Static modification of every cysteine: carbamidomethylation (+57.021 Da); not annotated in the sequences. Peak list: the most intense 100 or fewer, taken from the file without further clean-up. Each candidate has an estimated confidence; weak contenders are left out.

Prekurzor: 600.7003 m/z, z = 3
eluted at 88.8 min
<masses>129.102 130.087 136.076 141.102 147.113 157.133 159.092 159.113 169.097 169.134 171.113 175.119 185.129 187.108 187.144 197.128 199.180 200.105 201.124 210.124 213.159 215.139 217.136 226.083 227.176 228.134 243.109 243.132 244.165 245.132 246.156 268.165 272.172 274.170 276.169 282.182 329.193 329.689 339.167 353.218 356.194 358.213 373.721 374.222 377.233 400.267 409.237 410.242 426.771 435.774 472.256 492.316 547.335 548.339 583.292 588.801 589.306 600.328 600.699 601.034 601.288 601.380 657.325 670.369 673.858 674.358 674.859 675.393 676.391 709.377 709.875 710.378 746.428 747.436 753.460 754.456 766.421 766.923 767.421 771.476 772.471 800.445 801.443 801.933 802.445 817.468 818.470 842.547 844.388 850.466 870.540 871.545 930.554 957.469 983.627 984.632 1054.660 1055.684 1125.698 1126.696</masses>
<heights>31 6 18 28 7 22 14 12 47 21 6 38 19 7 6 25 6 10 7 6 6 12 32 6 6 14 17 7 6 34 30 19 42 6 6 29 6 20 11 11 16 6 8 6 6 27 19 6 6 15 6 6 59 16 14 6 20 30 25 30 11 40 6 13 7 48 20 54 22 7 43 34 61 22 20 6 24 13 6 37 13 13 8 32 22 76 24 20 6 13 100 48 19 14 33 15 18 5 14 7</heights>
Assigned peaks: 175.119: y1; 272.172: y2; 400.267: y3; 547.335: y4; 274.170: y4 2+; 675.393: y5; 746.428: y6; 373.721: y6 2+; 817.468: y7; 409.237: y7 2+; 930.554: y8; 771.476: b7; 870.540: b8; 435.774: b8 2+; 983.627: b9; 492.316: b9 2+; 1054.660: b10; 1125.698: b11; 329.689: y5-NH3 2+; 800.445: y7-NH3; 753.460: b7-H2O; 377.233: b7-H2O 2+; 426.771: b8-H2O 2+; 842.547: a8; 600.699: p 3+; 157.133: internal LA-CO; 159.113: internal SV-CO; 169.097: internal SV-H2O; 185.129: internal LA; 187.108: internal SV; 199.180: internal IL-CO; 200.105: internal AQ; 201.124: internal SI; 213.159: internal VL; 227.176: internal IL; 276.169: internal FK; 374.222: y6 2+ isotope; 548.339: y4 isotope; 601.034: p 3+ isotope; 676.391: y5 isotope; 747.436: y6 isotope; 754.456: b7-H2O isotope; 801.443: y7-NH3 isotope; 818.470: y7 isotope; 871.545: b8 isotope; 984.632: b9 isotope; 1126.696: b11 isotope
Leading candidate: TSIRILSVLAAQFKPR
Probability correct: 99%
PTMs: none | Share of listed intensity explained: 55% | Bonds covered: 9 of 15 | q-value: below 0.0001 | Protein match: Transcriptional regulator (MXAN_6103, Q1CZD5) | Position in protein: 105-120 | Protein's organism: Myxococcus xanthus

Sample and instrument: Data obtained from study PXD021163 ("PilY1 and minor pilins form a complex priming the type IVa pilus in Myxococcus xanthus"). The sample was taken from Myxococcus xanthus DK 1622. Sample conditions: strain: DK1622 derivative. Digested with trypsin. Instrument for these spectra: Q Exactive.